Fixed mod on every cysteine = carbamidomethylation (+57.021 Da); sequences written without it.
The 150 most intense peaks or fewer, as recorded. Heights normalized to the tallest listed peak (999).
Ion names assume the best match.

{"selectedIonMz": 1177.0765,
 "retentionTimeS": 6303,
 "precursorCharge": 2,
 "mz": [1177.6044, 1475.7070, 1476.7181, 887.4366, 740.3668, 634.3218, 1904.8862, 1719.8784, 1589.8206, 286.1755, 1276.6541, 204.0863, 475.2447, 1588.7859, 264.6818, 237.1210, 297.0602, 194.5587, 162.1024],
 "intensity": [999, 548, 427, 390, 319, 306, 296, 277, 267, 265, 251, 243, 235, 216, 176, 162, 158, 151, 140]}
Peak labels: 1475.71 is y13, 1476.72 is y13 M+1, 887.44 is y7, 740.37 is y6, 634.32 is b6, 1904.89 is y17, 286.18 is b3, 475.24 is y4, 1588.79 is y14
Best hit: AITYNAMLAETSTVFHQNDVK
How sure: 0.90
Modifications: none
Formula: C103H161N27O34S
Mass error: -1.5 ppm
Intensity explained: 52%
Backbone bonds with an ion: 8 of 20
Protein's organism: Homo sapiens

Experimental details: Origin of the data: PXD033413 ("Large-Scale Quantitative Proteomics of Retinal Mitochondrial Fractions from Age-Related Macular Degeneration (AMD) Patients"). Derived from Homo sapiens. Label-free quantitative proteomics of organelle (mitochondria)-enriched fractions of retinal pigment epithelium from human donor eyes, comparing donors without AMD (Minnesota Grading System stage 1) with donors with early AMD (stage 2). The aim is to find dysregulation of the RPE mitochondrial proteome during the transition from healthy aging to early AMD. Sample details: material: retinal pigment epithelium, organelle-enriched fraction; clinical group: no AMD (Minnesota Grading System stage 1). The peptides result from digestion with trypsin. Source instrument: Orbitrap Fusion Lumos.